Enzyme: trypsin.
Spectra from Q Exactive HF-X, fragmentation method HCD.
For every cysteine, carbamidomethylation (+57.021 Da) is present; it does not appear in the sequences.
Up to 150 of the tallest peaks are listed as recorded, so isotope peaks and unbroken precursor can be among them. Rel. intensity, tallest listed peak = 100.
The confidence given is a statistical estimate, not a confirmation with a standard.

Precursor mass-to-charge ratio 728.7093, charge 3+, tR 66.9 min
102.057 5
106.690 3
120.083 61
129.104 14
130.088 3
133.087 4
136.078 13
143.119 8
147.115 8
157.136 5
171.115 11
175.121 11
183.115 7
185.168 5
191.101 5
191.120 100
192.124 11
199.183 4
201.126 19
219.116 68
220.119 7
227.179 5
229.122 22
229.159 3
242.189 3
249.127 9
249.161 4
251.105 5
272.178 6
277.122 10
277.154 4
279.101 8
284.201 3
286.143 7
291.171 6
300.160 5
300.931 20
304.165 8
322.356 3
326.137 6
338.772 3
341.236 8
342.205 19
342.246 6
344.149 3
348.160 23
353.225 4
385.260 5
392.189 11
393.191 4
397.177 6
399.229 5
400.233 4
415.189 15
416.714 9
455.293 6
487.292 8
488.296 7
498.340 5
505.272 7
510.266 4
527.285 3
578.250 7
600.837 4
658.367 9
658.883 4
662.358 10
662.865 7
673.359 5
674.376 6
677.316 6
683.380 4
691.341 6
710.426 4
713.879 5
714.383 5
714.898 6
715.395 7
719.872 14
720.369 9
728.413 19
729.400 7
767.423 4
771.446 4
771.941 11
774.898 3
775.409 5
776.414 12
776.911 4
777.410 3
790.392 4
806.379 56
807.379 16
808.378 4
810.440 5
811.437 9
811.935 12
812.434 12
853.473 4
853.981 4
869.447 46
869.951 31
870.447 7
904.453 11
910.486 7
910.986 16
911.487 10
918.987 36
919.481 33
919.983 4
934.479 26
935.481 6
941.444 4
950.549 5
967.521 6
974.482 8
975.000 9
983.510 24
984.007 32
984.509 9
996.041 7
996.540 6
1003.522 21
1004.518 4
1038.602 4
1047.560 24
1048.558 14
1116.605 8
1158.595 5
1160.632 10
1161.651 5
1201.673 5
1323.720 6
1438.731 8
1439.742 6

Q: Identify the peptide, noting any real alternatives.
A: AFEVDAIDYILKPFEEER (secure, 99%)

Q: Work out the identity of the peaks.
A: 102.057 -> E immonium | 120.083 -> F immonium | 136.078 -> Y immonium | 175.121 -> y1+ | 191.120 -> a2+ | 192.124 -> a2+ isotope | 199.183 -> internal-IL-CO | 219.116 -> b2+ | 220.119 -> b2+ isotope | 227.179 -> internal-IL | 242.189 -> internal-LK | 249.127 -> internal-FE-CO | 251.105 -> internal-DY-CO | 277.122 -> internal-FE | 279.101 -> internal-DY | 286.143 -> internal-VDA | 300.160 -> internal-DAI | 304.165 -> y2+ | 326.137 -> internal-EVD-H2O | 344.149 -> internal-EVD | 348.160 -> b3+ | 392.189 -> internal-IDY | 393.191 -> internal-IDY isotope | 399.229 -> internal-VDAI | 415.189 -> internal-EVDA | 505.272 -> internal-IDYI | 662.358 -> y10++ | 662.865 -> y10++ isotope | 719.872 -> y11++ | 720.369 -> y11++ isotope | 776.414 -> y12++ | 776.911 -> y12++ isotope | 777.410 -> y12++ 2nd isotope | 806.379 -> y6+ | 807.379 -> y6+ isotope | 808.378 -> y6+ 2nd isotope | 811.935 -> b14++ | 812.434 -> b14++ isotope | 869.447 -> y14++ | 869.951 -> y14++ isotope | 870.447 -> y14++ 2nd isotope | 918.987 -> y15++ | 919.481 -> y15++ isotope | 919.983 -> y15++ 2nd isotope | 934.479 -> y7+ | 935.481 -> y7+ isotope | 975.000 -> y16-NH3++ | 983.510 -> y16++ | 984.007 -> y16++ isotope | 984.509 -> y16++ 2nd isotope | 1047.560 -> y8+ | 1048.558 -> y8+ isotope | 1160.632 -> y9+ | 1323.720 -> y10+ | 1438.731 -> y11+ | 1439.742 -> y11+ isotope
Probable co-eluting peptide: DILIVEDIIDSGR/2 at m/z 729.40, with 229.122 -> b2+ | 342.205 -> b3+ | 455.293 -> b4+ | 775.409 -> y7+ | 904.453 -> y8+ | 1003.522 -> y9+ | 1116.605 -> y10+